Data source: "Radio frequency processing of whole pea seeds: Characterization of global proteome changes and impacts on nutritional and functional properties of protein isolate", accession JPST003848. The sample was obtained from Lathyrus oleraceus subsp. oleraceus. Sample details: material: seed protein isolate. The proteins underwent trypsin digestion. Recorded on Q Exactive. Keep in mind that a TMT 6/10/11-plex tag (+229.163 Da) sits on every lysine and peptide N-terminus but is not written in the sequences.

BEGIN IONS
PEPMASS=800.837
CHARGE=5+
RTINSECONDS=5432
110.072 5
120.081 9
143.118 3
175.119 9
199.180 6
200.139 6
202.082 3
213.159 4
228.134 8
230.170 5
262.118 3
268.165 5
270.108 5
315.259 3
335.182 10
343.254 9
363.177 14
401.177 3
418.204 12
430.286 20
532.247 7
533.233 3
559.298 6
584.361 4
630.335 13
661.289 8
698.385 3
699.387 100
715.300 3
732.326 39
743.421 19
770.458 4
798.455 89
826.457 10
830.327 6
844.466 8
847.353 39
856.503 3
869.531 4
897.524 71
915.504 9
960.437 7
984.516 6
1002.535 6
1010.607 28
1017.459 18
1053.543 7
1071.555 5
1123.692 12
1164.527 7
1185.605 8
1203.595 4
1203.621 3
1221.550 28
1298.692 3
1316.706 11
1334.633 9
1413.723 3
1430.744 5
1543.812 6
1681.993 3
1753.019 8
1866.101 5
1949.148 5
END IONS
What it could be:
- LSPGDVVIIPAGHPVAITASSNLNLLGFGIN(+0.98)AENNER (near certain, 98%)
Modified residues: deamidation on N31 | Elemental formula: C174[13C]4H288N47[15N]O56 | Explained intensity: 80% | Bond coverage: 22 of 36 | Organism: Pisum sativum | Order not fixed by the main ion series: P3-G4, P10-V15, T18-L25, N35-E36
Matched peaks: imm H (110.072), imm F (120.081), y1 (175.119), internal-NL-CO (200.139), internal-SN (202.082), internal-VI (213.159), internal-NL (228.134), intact tag (230.170), internal-GFG (262.118), internal-PVA (268.165), internal-PGD (270.108), a1 (315.259), b1 (343.254), internal-PAGH (363.177), y3-NH3 (401.177), y3 (418.204), b2 (430.286), y4 (532.247), internal-PAGHPV (559.298), b4 (584.361), y5 (661.289), b5 (699.387), y6-NH3 (715.300), y6 (732.326), a6 (770.458), b6 (798.455), y7-NH3 (830.327), y7 (847.353), a7 (869.531), b7 (897.524), y8 (960.437), b8 (1010.607), y9 (1017.459), b9 (1123.692), y10 (1164.527), y11 (1221.550), y12 (1334.633), b15 (1681.993), b16 (1753.019), b17 (1866.101), b18-H2O (1949.148)